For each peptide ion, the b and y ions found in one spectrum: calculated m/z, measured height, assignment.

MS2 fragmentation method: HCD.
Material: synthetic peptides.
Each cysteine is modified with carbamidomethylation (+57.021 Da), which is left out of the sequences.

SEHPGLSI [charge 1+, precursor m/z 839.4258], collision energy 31
219.134 6 y2
332.218 3 y3
354.141 55 b3
389.239 2 y4
451.194 2 b4
486.292 100 y5
508.215 13 b5
621.299 21 b6
623.351 14 y6
708.331 9 b7
752.394 1 y7

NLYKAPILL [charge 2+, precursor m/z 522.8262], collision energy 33
132.102 78 y1
228.134 57 b2
245.186 80 y2
344.195 30 b6^2
391.198 43 b3
455.323 49 y4
519.293 13 b4
526.360 17 y5
590.330 77 b5
654.455 18 y6
687.382 25 b6
800.466 100 b7
817.518 44 y7
913.551 17 b8

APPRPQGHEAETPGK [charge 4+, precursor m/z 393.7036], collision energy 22
147.113 1 y1
151.097 1 y3^2
169.097 5 b2
201.621 1 y4^2
204.134 1 y2
211.629 1 b4^2
301.187 3 y3
324.167 1 b9^3
347.846 1 b10^3
366.182 1 y7^2
390.860 1 b11^3
402.235 1 y4
421.225 1 b8^2
434.712 1 y8^2
436.221 1 y12^3
456.893 1 b13^3
468.572 100 y13^3
485.746 1 b9^2
500.923 22 y14^3
521.265 1 b10^2
531.277 1 y5
575.778 1 y11^2
585.786 1 b11^2
602.314 2 y6
636.310 1 b12^2
653.829 1 y12^2
702.355 1 y13^2
713.347 1 b14^2
731.357 1 y7

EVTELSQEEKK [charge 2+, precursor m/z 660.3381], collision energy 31
147.113 12 y1
229.118 31 b2
275.208 21 y2
330.166 10 b3
331.179 1 y5^2
404.250 11 y3
431.237 7 y7^2
459.209 14 b4
495.759 6 y8^2
533.293 15 y4
546.283 83 y9^2
572.293 5 b5
595.817 14 y10^2
659.325 1 b6
661.352 15 y5
748.384 92 y6
861.468 70 y7
916.426 3 b8
990.510 42 y8
1045.468 1 b9
1091.558 100 y9
1173.563 1 b10